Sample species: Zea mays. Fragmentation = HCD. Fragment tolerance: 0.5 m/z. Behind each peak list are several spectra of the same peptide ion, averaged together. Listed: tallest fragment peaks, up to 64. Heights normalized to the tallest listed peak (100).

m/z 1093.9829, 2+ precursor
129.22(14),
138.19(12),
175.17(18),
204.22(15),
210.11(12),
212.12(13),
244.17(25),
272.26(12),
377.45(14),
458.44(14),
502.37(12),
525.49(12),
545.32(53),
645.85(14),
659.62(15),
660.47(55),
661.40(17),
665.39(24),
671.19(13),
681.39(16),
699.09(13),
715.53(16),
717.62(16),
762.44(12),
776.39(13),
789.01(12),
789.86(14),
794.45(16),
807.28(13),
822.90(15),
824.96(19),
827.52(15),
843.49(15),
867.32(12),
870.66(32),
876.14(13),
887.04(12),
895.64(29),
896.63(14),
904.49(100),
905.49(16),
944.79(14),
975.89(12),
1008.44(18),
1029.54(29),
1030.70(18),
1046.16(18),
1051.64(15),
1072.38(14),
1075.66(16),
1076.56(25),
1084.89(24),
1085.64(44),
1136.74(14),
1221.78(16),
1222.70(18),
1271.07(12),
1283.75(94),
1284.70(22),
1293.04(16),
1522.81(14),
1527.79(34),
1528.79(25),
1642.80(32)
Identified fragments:
- 904.49: b8+
- 1283.75: y10+
- 660.47: b6+
- 545.32: b5+
- 1527.79: y12+
- 1642.80: y13+
- 870.66: y14-H2O++
- 895.64: y7+
- 244.17: b2+
- 1528.79: y12+ isotope
- 665.39: y5+
- 1084.89: p-H2O++
- 1284.70: y10+ isotope
- 175.17: y1+
- 1008.44: y8+
- 661.40: b6+ isotope
- 905.49: b8+ isotope
- 794.45: y6+
- 843.49: b14++
- 1522.81: b13+
- 896.63: y7+ isotope
- 1136.74: y9+
- 776.39: y6-H2O+
- 502.37: y4+
Candidate sequences:
  SRGEDDEDFQITEYQAQR - 99%
Mods: none
Formula: C90H135N27O37
Calculated monoisotopic mass: 2185.9512 Da
Bonds covered: 11 of 17